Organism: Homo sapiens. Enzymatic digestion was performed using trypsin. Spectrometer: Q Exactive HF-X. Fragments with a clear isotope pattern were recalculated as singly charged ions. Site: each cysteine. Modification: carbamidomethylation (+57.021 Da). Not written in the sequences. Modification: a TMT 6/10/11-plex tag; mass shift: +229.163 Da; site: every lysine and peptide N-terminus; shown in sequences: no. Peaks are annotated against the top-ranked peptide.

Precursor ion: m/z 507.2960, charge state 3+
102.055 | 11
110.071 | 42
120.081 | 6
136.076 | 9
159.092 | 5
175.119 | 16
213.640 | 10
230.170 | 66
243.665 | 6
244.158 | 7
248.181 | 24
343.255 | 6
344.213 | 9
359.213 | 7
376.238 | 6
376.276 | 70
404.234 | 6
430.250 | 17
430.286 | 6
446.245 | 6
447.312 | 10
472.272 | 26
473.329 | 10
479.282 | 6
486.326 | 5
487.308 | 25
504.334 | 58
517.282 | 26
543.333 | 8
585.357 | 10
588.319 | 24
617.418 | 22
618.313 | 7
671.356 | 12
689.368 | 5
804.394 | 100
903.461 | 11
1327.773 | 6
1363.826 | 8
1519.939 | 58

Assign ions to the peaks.
y1 376.276
y2 504.334
y3 617.418
b1 359.213
b2 446.245
b3 517.282
b4 588.319
b5 689.368
b6 804.394
b7 903.461
y2-H2O 486.326
y2-NH3 487.308
y2-NH3^2 244.158
b5-H2O 671.356
Imm-E 102.055
cleaved tag 230.170

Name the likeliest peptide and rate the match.
ESAATDVLQK
Est. probability: 0.99

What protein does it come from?
DnaJ homolog subfamily C member 11 (DNAJC11, Q9NVH1), residues 425 to 434.

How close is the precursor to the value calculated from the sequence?
The computed m/z is 507.2959; the error is therefore +0.2 ppm.

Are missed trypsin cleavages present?
None were missed.

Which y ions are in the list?
y1, y2 and y3.